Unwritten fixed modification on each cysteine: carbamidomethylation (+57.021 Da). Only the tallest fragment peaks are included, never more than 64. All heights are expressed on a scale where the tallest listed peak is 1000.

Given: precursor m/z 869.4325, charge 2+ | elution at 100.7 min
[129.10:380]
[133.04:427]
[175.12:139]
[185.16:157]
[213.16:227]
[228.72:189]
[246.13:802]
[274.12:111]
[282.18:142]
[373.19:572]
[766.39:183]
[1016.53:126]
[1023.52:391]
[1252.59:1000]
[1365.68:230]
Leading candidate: LVCIGGDGSLTGANTFR, 0.90
PTMs: only the fixed ones | Theoretical neutral mass: 1736.8516 Da | Error: -0.6 ppm | Backbone bonds with an ion: 6 of 16 | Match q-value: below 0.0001 | From protein: ATP-dependent 6-phosphofructokinase 1 (pfk-1.1, Q9TZL8) | Residues whose order the peaks leave open: L1-V2, G5-D7, G8-L10, T11-F16
Interpreted peaks: 1252.59 [y13], 246.13 [int CI-CO], 373.19 [b3], 133.04 [immonium C(cam)], 1023.52 [y10], 1365.68 [y14], 213.16 [b2], 766.39 [y7], 185.16 [a2], 175.12 [y1], 274.12 [int CI]

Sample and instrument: Sampled organism(s): Caenorhabditis elegans. Recorded for this sample: material: whole animals, neuronal proteins labelled by TurboID; genotype: pan-neuronal pkc-1(A160E) gain of function; pan-neuronal TurboID; time: young adult; extract: streptavidin-enriched proteins, total peptides. Digestion: trypsin. The fragmentation method was HCD, and the measurements were made on Q Exactive HF.